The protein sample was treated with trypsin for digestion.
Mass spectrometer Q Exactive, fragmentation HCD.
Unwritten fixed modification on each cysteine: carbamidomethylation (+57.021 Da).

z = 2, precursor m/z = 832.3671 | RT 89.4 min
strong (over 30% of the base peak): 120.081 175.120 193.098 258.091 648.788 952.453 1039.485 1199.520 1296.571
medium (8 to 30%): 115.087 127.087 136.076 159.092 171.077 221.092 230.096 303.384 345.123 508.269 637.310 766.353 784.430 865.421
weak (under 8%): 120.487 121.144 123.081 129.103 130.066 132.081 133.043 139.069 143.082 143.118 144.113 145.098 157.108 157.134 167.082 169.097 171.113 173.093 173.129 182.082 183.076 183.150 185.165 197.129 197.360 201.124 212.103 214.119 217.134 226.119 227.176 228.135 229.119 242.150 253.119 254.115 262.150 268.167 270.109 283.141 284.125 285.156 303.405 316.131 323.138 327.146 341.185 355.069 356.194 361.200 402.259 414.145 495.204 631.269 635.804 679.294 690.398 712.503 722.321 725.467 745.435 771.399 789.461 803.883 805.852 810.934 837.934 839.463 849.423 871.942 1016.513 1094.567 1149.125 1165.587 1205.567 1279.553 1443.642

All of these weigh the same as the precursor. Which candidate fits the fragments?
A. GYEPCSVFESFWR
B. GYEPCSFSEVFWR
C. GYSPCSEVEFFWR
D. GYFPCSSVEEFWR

D = GYFPCSSVEEFWR. b and y ions that find a matching peak: 6 for A, 6 for B, 6 for C and 14 for D.

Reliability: very high, 99%
Assignments: 1296.571 (y10); 120.081 (immonium F); 1039.485 (y8); 648.788 (y10 2+); 1199.520 (y9); 193.098 (a2); 175.120 (y1); 258.091 (int. PC); 952.453 (y7); 136.076 (immonium Y); 766.353 (y5); 159.092 (immonium W); 230.096 (int. PC-CO); 221.092 (b2); 865.421 (y6); 508.269 (y3); 637.310 (y4); 345.123 (int. PCS); 722.321 (y11 2+); 201.124 (int. VE-CO); 133.043 (immonium C(cam)); 229.119 (int. VE); 361.200 (y2); 157.108 (y1-H2O); 1443.642 (y11); 1279.553 (y10-NH3)